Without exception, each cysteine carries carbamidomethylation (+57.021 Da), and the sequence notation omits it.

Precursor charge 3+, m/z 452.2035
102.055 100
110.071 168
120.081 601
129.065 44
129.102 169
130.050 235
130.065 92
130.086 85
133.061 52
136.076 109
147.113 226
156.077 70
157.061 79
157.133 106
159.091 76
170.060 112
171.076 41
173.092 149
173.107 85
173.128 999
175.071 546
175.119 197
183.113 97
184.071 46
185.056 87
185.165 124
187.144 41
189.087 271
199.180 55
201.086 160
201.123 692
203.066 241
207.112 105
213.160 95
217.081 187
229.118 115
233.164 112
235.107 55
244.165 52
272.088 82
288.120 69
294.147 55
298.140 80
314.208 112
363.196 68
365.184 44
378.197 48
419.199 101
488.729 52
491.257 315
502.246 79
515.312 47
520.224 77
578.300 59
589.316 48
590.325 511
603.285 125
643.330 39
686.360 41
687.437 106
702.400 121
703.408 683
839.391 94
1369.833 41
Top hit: DSLDSSFTHAM(ox)K
ID confidence: confident
Elemental formula: C56H87N15O22S
Calculated mass: 1353.5871 Da
Mass error: +1.2 ppm
Share of listed intensity explained: 27%
Cleavages seen: 8 of 11
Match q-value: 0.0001
Protein match: KH domain-containing, RNA-binding, signal transduction-associated protein 1 (khdrbs1a, Q6NW56)
Taxon: Danio rerio
Matched peaks: 110.071 imm H, 120.081 imm F, 129.102 y(1)-H2O, 130.086 y(1)-NH3, 147.113 y(1), 175.071 a(2), 185.056 b(2)-H2O, 203.066 b(2), 294.147 y(2), 298.140 b(3)-H2O, 365.184 y(3), 419.199 y(7)++, 502.246 y(4), 520.224 y(9)++, 603.285 y(5), 686.360 y(6)-CH4SO

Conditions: Sample origin: Danio rerio. Experimental condition: material: larval heads. enzyme=trypsin. Mass spectrometer used: Q Exactive. Fragment m/z values are singly charged equivalents where a charge could be assigned, and as recorded otherwise.